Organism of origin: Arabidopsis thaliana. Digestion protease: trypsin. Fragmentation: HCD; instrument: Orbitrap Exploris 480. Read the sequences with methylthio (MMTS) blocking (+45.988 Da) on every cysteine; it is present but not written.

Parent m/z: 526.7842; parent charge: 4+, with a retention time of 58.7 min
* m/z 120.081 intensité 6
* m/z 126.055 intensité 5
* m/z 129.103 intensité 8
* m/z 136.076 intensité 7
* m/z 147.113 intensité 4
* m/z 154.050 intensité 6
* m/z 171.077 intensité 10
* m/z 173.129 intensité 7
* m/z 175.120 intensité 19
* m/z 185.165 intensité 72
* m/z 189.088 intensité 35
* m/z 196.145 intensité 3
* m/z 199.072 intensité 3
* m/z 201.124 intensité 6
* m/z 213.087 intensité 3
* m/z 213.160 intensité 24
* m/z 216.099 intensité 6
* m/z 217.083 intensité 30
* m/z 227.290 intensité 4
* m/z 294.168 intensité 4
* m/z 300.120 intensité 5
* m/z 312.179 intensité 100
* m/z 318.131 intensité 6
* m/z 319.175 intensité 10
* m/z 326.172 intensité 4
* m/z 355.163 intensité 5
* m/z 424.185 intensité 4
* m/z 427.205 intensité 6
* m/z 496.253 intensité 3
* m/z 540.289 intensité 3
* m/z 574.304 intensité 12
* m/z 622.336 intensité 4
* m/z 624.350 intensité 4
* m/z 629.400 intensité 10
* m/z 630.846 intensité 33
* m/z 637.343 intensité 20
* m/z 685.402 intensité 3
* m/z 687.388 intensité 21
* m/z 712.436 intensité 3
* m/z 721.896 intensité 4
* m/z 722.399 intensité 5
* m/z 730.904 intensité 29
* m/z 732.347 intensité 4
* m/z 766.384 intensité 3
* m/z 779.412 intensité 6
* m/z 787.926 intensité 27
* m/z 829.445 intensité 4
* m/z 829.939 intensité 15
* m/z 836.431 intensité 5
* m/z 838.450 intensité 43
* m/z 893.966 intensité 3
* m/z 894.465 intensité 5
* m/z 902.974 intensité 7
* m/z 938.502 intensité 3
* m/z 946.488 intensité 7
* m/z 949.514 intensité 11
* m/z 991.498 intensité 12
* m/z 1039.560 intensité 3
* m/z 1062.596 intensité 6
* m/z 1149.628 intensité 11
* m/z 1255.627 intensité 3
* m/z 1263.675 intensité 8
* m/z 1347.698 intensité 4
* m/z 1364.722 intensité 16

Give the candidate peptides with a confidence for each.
{"VLSETNSLLRPQEPLDHR": 0.99}

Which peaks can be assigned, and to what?
- 175.120: y1 +R
- 312.179: y2 +H
- 427.205: y3 +D
- 540.289: y4 +L
- 637.343: y5 +P
- 319.175: y5^2
- 766.384: y6 +E
- 991.498: y8 +PQ
- 496.253: y8^2
- 574.304: y9^2 +R
- 630.846: y10^2 +L
- 687.388: y11^2 +L
- 730.904: y12^2 +S
- 787.926: y13^2 +N
- 838.450: y14^2 +T
- 902.974: y15^2 +E
- 946.488: y16^2 +S
- 213.160: b2 +VL
- 294.168: y2-H2O
- 622.336: y10-NH3^2
- 721.896: y12-H2O^2
- 779.412: y13-NH3^2
- 829.445: y14-H2O^2
- 829.939: y14-NH3^2
- 893.966: y15-H2O^2
- 894.465: y15-NH3^2
- 185.165: a2
- 173.129: int(LS-CO)
- 189.088: int(SE-CO)
- 199.072: int(SE-H2O)
- 201.124: int(LS)
- 216.099: int(TN)
- 217.083: int(SE)
- 300.120: int(SET-H2O)
- 318.131: int(SET)
- 326.172: int(PLD)
- 355.163: int(PQE)
- 722.399: y12-H2O^2+i